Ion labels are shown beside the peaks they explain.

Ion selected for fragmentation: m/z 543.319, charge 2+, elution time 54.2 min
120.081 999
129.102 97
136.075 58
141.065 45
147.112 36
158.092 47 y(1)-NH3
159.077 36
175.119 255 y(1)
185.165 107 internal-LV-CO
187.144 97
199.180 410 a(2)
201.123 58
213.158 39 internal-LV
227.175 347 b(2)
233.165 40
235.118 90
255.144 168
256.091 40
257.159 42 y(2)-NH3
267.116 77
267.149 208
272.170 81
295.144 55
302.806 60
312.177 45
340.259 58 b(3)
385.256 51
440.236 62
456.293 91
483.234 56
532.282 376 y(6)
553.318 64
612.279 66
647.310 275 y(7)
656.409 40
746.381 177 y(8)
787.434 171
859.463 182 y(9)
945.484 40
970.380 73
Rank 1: ILLVDGGGSVR
Probability: 99%
Mods: none
Theoretical neutral mass: 1084.6241 Da
Intensity explained: 44%
Backbone bonds with an ion: 5 of 10
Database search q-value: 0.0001
From protein: Regulator of ribonuclease activity A (rraA, B4F169)
Neutral mass: 1084.623 Da
Further peaks fit a co-eluting peptide: RYYEQDDLSALPR (3+, m/z 542.60): y(2) 272.170, y(3) 385.256, y(4) 456.293, b(3) 483.234, b(4) 612.279, y(6) 656.409

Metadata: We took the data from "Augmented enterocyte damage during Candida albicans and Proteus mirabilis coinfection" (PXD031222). Organisms in this study: Candida albicans and Proteus mirabilis HI4320. Sample conditions: strain: HI4320; medium: KBM cell culture medium; treatment: none (unconditioned medium); time: 5 h. Digested with trypsin. Spectra from Q Exactive HF.